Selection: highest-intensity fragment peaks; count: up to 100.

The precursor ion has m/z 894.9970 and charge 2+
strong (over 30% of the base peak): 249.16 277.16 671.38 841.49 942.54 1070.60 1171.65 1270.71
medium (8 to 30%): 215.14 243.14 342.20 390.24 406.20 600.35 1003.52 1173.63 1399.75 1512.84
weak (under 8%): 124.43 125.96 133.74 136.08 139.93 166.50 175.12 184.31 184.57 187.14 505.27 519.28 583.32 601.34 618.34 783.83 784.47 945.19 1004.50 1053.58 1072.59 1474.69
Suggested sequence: IYLEVTQTGIAPTLNR
Chance of being right: 0.99
Mods: none
Molecular formula: C80H133N21O25
Calculated monoisotopic mass: 1787.9781 Da
Precursor mass error: +0.7 ppm
Explained intensity: 90%
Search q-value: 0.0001
Marked peaks: 136.08 -> Y immonium, 175.12 -> y1, 187.14 -> int. TL-CO, 215.14 -> int. TL, 243.14 -> int. LE, 249.16 -> a2, 277.16 -> b2, 342.20 -> int. LEV, 390.24 -> b3, 406.20 -> int. YLE, 519.28 -> b4, 583.32 -> y5-NH3, 600.35 -> y5, 618.34 -> b5, 671.38 -> y6, 784.47 -> y7, 841.49 -> y8, 942.54 -> y9, 1053.58 -> y10-NH3, 1070.60 -> y10, 1171.65 -> y11, 1270.71 -> y12, 1399.75 -> y13, 1512.84 -> y14

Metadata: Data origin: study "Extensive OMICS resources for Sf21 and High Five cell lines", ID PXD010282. Species in the dataset: Spodoptera frugiperda and Trichoplusia ni. Conditions of this sample: strain: High Five; material: cells; extract: tryptic peptides, high pH reversed-phase prefractionated; method: MaxQuant Andromeda peak list, HCD FTMS. Enzyme: trypsin. Fragment m/z values are singly charged equivalents where a charge could be assigned, and as recorded otherwise.